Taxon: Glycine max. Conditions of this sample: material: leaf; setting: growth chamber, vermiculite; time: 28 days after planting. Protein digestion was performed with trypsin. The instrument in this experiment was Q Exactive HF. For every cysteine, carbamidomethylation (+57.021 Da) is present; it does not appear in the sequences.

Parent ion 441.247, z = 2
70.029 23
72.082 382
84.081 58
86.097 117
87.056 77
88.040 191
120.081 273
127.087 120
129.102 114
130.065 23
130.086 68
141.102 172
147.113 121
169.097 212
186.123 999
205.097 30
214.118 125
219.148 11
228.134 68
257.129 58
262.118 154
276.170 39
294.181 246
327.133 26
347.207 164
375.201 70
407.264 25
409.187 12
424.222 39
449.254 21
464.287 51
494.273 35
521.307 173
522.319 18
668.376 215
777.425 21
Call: NVFGGLFK
How sure: near certain
Not ruled out: none close
Explained intensity: 75%
Bond coverage: 6 of 7
Protein match: NAD(P)-binding domain-containing protein (LOC100790239, I1LQL6)
Order not fixed by the main ion series: N1-V2
Assignments: 147.113 = y1, 294.181 = y2, 407.264 = y3, 464.287 = y4, 521.307 = y5, 668.376 = y6, 214.118 = b2, 129.102 = y1-H2O, 130.086 = y1-NH3, 276.170 = y2-H2O, 87.056 = a1, 186.123 = a2, 205.097 = int. FG, 228.134 = int. GGL, 262.118 = int. FGG, 375.201 = int. FGGL, 72.082 = immonium V, 84.081 = immonium K-NH3, 86.097 = immonium L/I, 120.081 = immonium F